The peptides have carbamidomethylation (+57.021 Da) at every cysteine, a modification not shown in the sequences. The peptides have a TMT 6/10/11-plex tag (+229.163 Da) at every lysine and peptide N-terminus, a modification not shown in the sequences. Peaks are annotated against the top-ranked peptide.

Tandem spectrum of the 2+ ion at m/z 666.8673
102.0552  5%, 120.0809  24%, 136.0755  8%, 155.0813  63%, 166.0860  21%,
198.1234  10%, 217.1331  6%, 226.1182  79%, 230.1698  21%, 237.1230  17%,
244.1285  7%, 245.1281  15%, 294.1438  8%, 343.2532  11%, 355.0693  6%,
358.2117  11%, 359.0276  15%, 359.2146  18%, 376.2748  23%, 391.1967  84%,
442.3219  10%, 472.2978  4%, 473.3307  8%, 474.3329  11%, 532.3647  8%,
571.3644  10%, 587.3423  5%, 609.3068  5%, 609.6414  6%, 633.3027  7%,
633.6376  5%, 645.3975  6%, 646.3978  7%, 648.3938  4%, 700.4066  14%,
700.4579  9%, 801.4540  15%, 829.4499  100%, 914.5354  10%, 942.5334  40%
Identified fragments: y1 166.0860; y2 237.1230; y3 294.1438; y4 391.1967; b1 343.2532; b2 442.3219; b3 571.3644; b4 700.4066; b5 829.4499; b6 942.5334; a5 801.4540; a6 914.5354; PG internal 155.0813; PGA internal 226.1182; imm E 102.0552; imm F 120.0809; tag ion 230.1698
Putative peptide: LVEEEIPGAF
Posterior probability: 99%
PTMs: only the fixed ones | Chemical formula: C59[13C]4H98N11[15N]O19 | Calculated mass: 1331.7176 Da | Matched intensity: 72% | Bond coverage: 9 of 9 | Species: Oceanidesulfovibrio marinus | Termini: one end was not made by the enzyme

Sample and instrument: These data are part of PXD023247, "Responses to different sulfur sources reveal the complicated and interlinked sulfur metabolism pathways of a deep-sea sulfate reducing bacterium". The origin of the sample is Oceanidesulfovibrio marinus. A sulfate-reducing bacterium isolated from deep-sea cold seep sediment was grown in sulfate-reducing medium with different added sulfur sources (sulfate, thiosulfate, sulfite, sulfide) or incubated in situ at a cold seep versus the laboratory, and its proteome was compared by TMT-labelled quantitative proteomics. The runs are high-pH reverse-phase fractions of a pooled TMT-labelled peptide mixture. The sample: run type: fraction series; strain: CS1; material: cells. The digest was prepared with trypsin. Precursors were fragmented using HCD; instrument: Q Exactive Plus.